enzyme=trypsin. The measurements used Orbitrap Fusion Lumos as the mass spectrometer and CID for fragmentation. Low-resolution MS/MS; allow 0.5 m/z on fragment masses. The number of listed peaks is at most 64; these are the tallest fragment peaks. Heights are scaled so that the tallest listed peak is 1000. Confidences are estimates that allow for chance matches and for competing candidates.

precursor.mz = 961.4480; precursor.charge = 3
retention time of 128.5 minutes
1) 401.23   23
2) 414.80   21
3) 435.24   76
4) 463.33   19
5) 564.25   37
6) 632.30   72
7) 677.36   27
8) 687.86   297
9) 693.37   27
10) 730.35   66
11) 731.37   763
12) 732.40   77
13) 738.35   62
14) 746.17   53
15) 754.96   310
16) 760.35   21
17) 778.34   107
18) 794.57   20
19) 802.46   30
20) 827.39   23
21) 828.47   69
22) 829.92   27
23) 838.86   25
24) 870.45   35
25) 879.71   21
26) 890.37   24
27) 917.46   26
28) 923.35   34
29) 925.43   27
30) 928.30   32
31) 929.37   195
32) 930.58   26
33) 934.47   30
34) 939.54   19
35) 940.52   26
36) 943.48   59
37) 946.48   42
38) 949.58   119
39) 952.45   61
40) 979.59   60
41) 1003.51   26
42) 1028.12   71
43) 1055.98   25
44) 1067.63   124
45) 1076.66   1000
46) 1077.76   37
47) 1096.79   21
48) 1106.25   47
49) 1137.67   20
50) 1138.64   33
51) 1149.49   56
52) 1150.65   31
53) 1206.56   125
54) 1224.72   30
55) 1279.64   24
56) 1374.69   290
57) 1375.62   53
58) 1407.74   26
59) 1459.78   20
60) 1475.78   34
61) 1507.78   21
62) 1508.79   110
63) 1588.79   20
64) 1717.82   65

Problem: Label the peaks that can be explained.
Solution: 435.24 [y3], 564.25 [y4], 632.30 [b4], 687.86 [y12^2+], 693.37 [y5], 731.37 [b5], 732.40 [b5 M+1], 738.35 [y13^2+], 754.96 [b12^2+], 802.46 [y14^2+], 828.47 [b6], 829.92 [b14-H2O^2+], 838.86 [b14^2+], 923.35 [y7], 925.43 [b7], 979.59 [y17^2+], 1028.12 [y18^2+], 1067.63 [y19-H2O^2+], 1076.66 [y19^2+], 1149.49 [y9], 1150.65 [y9 M+1], 1206.56 [y10], 1224.72 [b21^2+], 1279.64 [b10], 1374.69 [y12], 1375.62 [y12 M+1], 1407.74 [b11], 1475.78 [y13], 1508.79 [b12], 1588.79 [b13-NH3]

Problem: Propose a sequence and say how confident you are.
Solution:
  [TMT6plex]-DATDVPPPPC[Carbamidomethyl]QTPAGPETEEEPYR	99%